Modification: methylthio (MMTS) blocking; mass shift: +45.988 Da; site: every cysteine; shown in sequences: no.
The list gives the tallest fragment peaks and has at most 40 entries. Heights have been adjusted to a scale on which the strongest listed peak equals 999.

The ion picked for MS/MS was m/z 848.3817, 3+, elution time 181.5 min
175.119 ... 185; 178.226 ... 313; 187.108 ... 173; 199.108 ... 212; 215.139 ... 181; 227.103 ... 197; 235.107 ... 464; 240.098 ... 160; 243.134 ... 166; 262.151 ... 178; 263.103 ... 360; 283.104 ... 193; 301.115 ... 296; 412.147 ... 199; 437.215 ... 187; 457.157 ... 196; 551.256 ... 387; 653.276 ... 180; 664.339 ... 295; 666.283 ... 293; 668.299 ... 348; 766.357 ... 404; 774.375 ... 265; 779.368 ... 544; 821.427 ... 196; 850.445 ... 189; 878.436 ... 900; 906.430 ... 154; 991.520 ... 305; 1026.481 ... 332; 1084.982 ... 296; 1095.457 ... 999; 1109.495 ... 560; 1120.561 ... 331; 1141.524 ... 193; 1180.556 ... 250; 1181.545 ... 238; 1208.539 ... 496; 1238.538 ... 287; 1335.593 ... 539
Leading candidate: DFLSCRPTEIPEN(deam)DILLCESR
Certainty: high, 85%
Alternatives: anything else - very low, 15%
PTMs: deamidation on N13 | Elemental formula: C106H171N27O37S4 | Calculated mass: 2542.1212 Da | Precursor error: +0.8 ppm | Share of listed intensity explained: 43% | Species: Mus musculus | Observed mass: 2542.123 Da | Order not shown by the fragments: D1-F2, L3-E9, N13-I15, L17-E19
Annotation: {"y1": 175.12, "a2": 235.11, "y2": 262.15, "b2": 263.10, "PEN(deam)D internal": 457.16, "y5": 653.28, "y11++": 668.30, "y6": 766.36, "b9": 1095.46, "y9": 1109.50, "a10": 1180.56, "b10": 1208.54, "y10": 1238.54, "y11": 1335.59}

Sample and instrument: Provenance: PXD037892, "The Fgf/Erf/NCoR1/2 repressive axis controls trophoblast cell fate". The sample analysed here came from Mus musculus. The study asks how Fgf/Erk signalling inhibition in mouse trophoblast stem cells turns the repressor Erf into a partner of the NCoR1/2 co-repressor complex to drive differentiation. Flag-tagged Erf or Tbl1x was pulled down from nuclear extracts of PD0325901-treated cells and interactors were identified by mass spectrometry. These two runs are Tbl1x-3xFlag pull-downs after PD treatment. Sample details: strain: TSGFP trophoblast stem cell line; material: trophoblast stem cells; genotype: Tbl1x-3xFlag overexpression; treatment: PD0325901; dose: 3 µM; extract: anti-FLAG co-immunoprecipitation of nuclear extract, on-bead digest; method: Orbitrap Fusion Lumos. The protease used was trypsin. Fragmented using HCD.